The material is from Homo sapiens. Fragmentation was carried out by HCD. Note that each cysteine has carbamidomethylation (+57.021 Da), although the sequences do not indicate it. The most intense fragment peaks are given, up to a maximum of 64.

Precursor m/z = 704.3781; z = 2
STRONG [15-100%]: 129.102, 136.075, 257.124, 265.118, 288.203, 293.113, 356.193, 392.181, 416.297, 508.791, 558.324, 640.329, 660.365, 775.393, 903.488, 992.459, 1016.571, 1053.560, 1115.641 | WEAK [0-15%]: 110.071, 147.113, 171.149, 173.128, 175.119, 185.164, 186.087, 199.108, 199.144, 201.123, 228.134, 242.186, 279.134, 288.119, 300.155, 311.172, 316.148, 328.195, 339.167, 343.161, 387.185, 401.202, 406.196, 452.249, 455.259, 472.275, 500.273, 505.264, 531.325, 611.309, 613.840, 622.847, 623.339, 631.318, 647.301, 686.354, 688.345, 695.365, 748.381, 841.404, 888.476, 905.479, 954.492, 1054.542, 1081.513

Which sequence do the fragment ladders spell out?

The precursor at m/z 704.3781, charge 2+, has a neutral mass of 1406.742 Da.

y series, read from the C-terminus, beginning at water plus a proton (19.018):
y1 147.113: +128.095 = K
y3 416.297: +269.184 = a gap that may be L/I + R (this step gives no order)
y4 531.325: +115.028 = D
y5 660.365: +129.040 = E
y6 775.393: +115.028 = D
y7 903.488: +128.095 = K
y8 1016.571: +113.083 = L/I
y9 1115.641: +99.070 = V
From the final y ion to the whole peptide (MH+): 292.11 = a gap that may be E + Y (this step gives no order)

b ions in order from the N-terminus, measured from a proton (1.007):
b2 293.113: +292.106 = a gap that may be E + Y (this step gives no order)
b3 392.181: +99.068 = V
b4 505.264: +113.083 = L/I
b6 748.381: +243.117 = a gap that may be D + K, or G + W, or R + S (this step gives no order)
b8 992.459: +244.078 = a gap that may be D + E, or M(+15.99) + P (this step gives no order)
Gap from the last b ion to MH+ - H2O: 397.28 = a gap, not read here

The steps fix [292.106 Da]VLKDED[269.184 Da]K, where a mass stands for residues that they leave open. Each L may be isoleucine.

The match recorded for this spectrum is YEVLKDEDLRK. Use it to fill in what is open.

292.106: YE, 292.106 by calculation
269.184: LR, 269.185 by calculation
The whole peptide comes to 1406.741 Da, against 1406.742 measured.

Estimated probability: 99%
Assigned peaks: y1-H2O = 129.102; Imm-Y = 136.075; y1 = 147.113; int LK = 242.186; a2 = 265.118; b2 = 293.113; b3 = 392.181; y3 = 416.297; y7++ = 452.249; y8-NH3++ = 500.273; b4 = 505.264; y8++ = 508.791; y4 = 531.325; y9++ = 558.324; y10-H2O++ = 613.840; y10++ = 622.847; b10++ = 631.318; y5 = 660.365; precursor-H2O++ = 695.365; b6 = 748.381; y6 = 775.393; y7 = 903.488; b8 = 992.459; y8 = 1016.571; y9 = 1115.641